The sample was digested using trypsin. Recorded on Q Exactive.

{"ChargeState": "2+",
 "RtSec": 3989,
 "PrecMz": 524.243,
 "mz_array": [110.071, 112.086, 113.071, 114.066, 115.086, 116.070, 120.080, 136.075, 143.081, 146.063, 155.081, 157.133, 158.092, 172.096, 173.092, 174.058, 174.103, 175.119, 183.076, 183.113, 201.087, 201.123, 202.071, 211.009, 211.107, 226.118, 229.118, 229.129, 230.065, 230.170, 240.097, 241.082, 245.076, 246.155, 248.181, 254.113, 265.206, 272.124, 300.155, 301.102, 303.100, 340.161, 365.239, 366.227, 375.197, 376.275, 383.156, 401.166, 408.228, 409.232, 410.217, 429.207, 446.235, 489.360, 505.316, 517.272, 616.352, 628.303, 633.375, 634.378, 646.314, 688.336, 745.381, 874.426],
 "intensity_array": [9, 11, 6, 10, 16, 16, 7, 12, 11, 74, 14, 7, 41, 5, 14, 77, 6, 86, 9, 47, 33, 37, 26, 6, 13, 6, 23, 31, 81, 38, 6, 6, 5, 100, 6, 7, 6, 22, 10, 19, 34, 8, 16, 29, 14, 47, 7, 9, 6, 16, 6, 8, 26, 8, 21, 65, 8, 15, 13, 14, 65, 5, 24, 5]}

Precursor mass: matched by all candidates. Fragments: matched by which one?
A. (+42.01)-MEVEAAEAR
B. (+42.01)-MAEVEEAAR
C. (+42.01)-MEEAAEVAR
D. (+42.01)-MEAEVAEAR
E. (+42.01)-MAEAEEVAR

The answer is (+42.01)-MEVEAAEAR, option A.

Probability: 99%
Assigned peaks: R-NH3 immonium at 112.09; internal AA-CO at 115.09; internal AA at 143.08; a1 at 146.06; y1-NH3 at 158.09; internal EA-CO at 173.09; b1 at 174.06; y1 at 175.12; internal EA-H2O at 183.08; internal EA at 201.09; internal EV-CO at 201.12; internal EV-H2O at 211.11; internal EV at 229.12; y2-NH3 at 229.13; y2 at 246.16; internal EAA-H2O at 254.11; internal EAA at 272.12; internal VEA at 300.16; b2 at 303.10; y3 at 375.20; internal EAAE at 401.17; y4-NH3 at 429.21; y4 at 446.24; y5 at 517.27; y6-H2O at 628.30; y6 at 646.31; y7 at 745.38; y8 at 874.43